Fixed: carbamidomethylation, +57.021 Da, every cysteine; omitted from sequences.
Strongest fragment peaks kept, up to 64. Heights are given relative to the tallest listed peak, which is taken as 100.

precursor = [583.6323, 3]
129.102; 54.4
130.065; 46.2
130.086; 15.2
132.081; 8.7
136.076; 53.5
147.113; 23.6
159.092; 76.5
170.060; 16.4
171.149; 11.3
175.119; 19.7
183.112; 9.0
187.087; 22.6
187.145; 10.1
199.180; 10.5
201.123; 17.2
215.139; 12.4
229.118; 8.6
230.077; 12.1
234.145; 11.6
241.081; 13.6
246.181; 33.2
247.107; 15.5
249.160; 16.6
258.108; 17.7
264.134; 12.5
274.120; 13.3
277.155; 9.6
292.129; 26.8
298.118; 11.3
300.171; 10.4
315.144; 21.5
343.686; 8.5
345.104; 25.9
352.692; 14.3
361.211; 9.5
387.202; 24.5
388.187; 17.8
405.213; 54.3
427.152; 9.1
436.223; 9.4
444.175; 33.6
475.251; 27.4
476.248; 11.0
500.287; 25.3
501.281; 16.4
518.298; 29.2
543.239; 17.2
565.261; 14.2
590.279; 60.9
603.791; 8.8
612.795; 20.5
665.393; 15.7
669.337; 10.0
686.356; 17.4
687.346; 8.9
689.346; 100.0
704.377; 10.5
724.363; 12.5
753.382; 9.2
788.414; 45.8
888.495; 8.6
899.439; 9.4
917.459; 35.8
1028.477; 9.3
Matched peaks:
689.346: y6
159.092: imm(W)
590.279: y5
129.102: y1-H2O
405.213: b3
136.076: imm(Y)
788.414: y7
917.459: y8
444.175: internal VDND
246.181: y2
518.298: b4
475.251: y4
292.129: b2
345.104: internal DND
500.287: b4-H2O
387.202: b3-H2O
147.113: y1
315.144: internal WQ
388.187: b3-NH3
258.108: internal QE
201.123: internal EV-CO
249.160: internal YI-CO
130.086: y1-NH3
274.120: b2-H2O
264.134: a2
230.077: internal DN
704.377: b5
300.171: internal IW
277.155: internal YI
361.211: y3
899.439: y8-H2O
687.346: b5-NH3
229.118: internal EV
Sequence: QYIIWQEVVDNDVK
Confidence: 0.99
Elemental formula: C80H121N19O25 | Backbone bonds with an ion: 12 of 13 | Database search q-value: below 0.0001 | Stretches of unproven order: Q1-Y2

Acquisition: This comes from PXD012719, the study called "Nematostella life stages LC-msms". The biological source of the sample is Nematostella vectensis. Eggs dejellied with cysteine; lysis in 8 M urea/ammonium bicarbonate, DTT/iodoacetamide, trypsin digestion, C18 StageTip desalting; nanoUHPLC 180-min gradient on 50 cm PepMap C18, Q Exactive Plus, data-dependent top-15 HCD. The digesting enzyme was trypsin. Peptide fragmentation: HCD.